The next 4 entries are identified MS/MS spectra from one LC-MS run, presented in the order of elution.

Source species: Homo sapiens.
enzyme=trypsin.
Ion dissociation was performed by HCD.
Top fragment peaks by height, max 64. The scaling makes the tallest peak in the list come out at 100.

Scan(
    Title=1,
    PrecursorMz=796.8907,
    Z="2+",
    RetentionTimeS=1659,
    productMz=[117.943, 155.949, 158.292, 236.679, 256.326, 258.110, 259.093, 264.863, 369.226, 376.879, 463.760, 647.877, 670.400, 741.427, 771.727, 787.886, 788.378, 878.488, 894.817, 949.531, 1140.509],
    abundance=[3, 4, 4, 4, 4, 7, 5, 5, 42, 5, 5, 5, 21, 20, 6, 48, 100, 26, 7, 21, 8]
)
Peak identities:
369.23,y3
670.40,y6
741.43,y7
878.49,y8
949.53,y9
258.11,b2
787.89,parent-18(2+)
788.38,parent-17(2+)
259.09,int(EE)
What it could be:
#1 QEEEQAHATSLPPR: 90%
Chemical formula: C66H105N21O25; Mass error: +4.9 ppm; Matched intensity: 83%; Residues whose order the peaks leave open: Q1-E2, E3-Q5, T9-L11, P12-R14

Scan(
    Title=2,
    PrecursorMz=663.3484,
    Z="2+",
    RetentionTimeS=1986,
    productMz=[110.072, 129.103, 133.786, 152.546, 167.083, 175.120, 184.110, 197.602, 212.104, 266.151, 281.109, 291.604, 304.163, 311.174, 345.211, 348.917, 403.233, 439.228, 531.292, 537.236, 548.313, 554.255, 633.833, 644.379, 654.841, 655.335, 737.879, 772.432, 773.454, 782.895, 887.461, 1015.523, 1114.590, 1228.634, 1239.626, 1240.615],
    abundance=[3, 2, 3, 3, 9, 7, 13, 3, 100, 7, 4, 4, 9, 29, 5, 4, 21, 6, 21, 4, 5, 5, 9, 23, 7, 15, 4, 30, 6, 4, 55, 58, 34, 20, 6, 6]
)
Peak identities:
175.12,y1
304.16,y2
403.23,y3
531.29,y4
644.38,y5
772.43,y6
887.46,y7
1015.52,y8
1114.59,y9
1228.63,y10
212.10,b2
311.17,b3
439.23,b4
554.26,b5
537.24,b5-17
184.11,a2
654.84,parent-17(2+)
What it could be:
#1 PNVQDQLQVER: 99%
Chemical formula: C55H92N18O20; Mass error: +6.6 ppm; Matched intensity: 81%; Residues whose order the peaks leave open: none

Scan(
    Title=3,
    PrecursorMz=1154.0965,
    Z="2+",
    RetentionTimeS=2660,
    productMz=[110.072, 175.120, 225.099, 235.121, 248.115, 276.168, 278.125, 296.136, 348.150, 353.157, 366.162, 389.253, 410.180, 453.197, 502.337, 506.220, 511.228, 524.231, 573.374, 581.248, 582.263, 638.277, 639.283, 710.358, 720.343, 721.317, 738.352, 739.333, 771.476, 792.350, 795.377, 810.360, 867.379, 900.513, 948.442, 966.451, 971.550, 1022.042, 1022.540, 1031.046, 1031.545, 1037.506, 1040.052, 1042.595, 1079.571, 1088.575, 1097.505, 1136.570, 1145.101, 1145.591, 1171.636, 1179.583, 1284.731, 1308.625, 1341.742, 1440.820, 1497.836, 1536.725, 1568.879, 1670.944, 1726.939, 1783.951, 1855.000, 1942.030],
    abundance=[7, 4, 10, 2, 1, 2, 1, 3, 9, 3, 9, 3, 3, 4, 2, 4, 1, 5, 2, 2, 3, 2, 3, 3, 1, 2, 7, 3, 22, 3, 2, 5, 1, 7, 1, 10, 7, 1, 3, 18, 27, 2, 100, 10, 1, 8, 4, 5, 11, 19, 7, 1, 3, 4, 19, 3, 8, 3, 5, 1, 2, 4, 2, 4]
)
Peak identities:
175.12,y1
276.17,y2
389.25,y3
502.34,y4
573.37,y5
771.48,y7
900.51,y8
971.55,y9
1042.60,y10
1171.64,y11
1284.73,y12
1341.74,y13
1440.82,y14
1497.84,y15
1568.88,y16
1726.94,y18
1783.95,y19
1855.00,y20
1942.03,y21
1040.05,y22(2+)
1088.58,y23(2+)
366.16,b3
453.20,b4
524.23,b5
581.25,b6
638.28,b7
810.36,b9
867.38,b10
966.45,b11
1536.73,b17
1031.05,y22-18(2+)
1031.55,y22-17(2+)
1079.57,y23-18(2+)
348.15,b3-18
506.22,b5-18
721.32,b8-18
792.35,b9-18
948.44,b11-18
1145.10,parent-18(2+)
1145.59,parent-17(2+)
225.10,int(HS)
235.12,int(PH)
278.13,int(HSA-18)
296.14,int(HSA)
353.16,int(HSAG)
110.07,Imm-H
What it could be:
#1 MPHSAGGTAGVGLEAAEPTALLTR: 99%
Chemical formula: C98H163N29O33S; Mass error: +4.1 ppm; Matched intensity: 89%; Residues whose order the peaks leave open: P18-T19

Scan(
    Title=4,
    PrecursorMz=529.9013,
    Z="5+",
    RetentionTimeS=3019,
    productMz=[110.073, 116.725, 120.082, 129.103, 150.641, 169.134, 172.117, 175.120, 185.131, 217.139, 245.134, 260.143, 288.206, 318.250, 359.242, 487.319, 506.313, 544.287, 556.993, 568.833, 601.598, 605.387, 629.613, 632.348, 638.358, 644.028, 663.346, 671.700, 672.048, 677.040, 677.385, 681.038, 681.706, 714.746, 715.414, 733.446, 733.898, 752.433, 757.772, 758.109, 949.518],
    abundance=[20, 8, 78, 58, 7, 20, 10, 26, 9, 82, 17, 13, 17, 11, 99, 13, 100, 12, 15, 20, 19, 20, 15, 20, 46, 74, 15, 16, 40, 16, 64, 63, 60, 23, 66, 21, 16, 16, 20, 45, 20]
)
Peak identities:
175.12,y1
288.21,y2
359.24,y3
506.31,y4
605.39,y5
733.45,y6
949.52,y8
644.03,y17(3+)
714.75,y19(3+)
245.13,b2
638.36,b17(3+)
681.04,b18(3+)
217.14,a2
185.13,int(AL)
260.14,int(MK)
110.07,Imm-H
120.08,Imm-F
What it could be:
#1 MLMKLVSLRTLSSVHSEQVFALR: 99%
Chemical formula: C117H201N33O32S2; Mass error: +5.4 ppm; Matched intensity: 55%; Residues whose order the peaks leave open: M1-L2, M3-K4, L5-V6, S7-H15, S16-E17